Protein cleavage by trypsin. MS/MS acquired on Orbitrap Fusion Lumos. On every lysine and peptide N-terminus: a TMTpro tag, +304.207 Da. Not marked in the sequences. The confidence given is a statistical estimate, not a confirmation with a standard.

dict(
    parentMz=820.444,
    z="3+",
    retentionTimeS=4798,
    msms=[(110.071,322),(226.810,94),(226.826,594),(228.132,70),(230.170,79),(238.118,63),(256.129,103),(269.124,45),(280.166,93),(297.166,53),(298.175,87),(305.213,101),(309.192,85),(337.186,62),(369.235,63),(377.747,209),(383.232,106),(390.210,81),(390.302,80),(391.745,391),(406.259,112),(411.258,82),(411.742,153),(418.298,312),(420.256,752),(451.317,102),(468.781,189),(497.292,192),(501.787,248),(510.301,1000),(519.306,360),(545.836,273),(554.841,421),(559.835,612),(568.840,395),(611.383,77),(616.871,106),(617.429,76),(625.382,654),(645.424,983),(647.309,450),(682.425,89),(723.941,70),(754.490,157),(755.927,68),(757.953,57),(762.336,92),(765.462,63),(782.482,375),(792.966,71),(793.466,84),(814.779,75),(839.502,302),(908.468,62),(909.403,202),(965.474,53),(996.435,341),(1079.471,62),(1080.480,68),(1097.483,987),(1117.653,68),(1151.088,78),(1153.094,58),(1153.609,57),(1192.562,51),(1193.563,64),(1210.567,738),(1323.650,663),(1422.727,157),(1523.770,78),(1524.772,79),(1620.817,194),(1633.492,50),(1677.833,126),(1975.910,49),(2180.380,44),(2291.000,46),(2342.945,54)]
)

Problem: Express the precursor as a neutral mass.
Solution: 2458.310 Da, where the mass equals 3 times (m/z − 1.00728).

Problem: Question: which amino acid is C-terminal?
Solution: R (arginine).

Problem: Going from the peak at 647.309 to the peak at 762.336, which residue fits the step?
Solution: The difference is 115.027, which corresponds to aspartate (D), residue mass 115.027.

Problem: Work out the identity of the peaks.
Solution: 390.210 y(3) +SQR, 647.309 y(5) +EQ, 762.336 y(6) +D, 909.403 y(7) +F, 996.435 y(8) +S, 1097.483 y(9) +T, 1210.567 y(10) +I, 1323.650 y(11) +L, 1422.727 y(12) +V, 1523.770 y(13) +T, 1620.817 y(14) +P, 1677.833 y(15) +G, 418.298 b(1) +L, 645.424 b(3) +LN, 782.482 b(4) +H, 391.745 b(4)(2+), 839.502 b(5) +G, 420.256 b(5)(2+), 468.781 b(6)(2+) +P, 519.306 b(7)(2+) +T, 568.840 b(8)(2+) +V, 625.382 b(9)(2+) +L, 1079.471 y(9)-18, 1192.562 y(10)-18, 765.462 b(4)-17, 383.232 b(4)-17(2+), 411.742 b(5)-17(2+), 510.301 b(7)-18(2+), 559.835 b(8)-18(2+), 616.871 b(9)-17(2+), 723.941 b(11)-17(2+), 390.302 a(1), 617.429 a(3), 754.490 a(4), 228.132 LN internal, 238.118 GPT-18 internal, 256.129 GPT internal, 280.166 PTV-18 internal, 298.175 PTV internal, 411.258 PTVL internal, 110.071 immonium H, 305.213 tag ion, 1080.480 y(9)-18 13C, 1193.563 y(10)-18 13C, 1524.772 y(13) 13C

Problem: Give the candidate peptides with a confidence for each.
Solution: LLNHGPTVLITSFDEQSQR
Confidence: 0.99

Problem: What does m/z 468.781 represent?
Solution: You are looking at b(6)(2+) at m/z 468.781, which corresponds to the first 6 residues (LLNHGP), charge 2+.

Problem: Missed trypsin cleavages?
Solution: There are none.

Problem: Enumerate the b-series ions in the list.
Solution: b1, b3, b4, b5, b6, b7, b8 and b9.

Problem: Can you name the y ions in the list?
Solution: y3, y5, y6, y7, y8, y9, y10, y11, y12, y13, y14 and y15.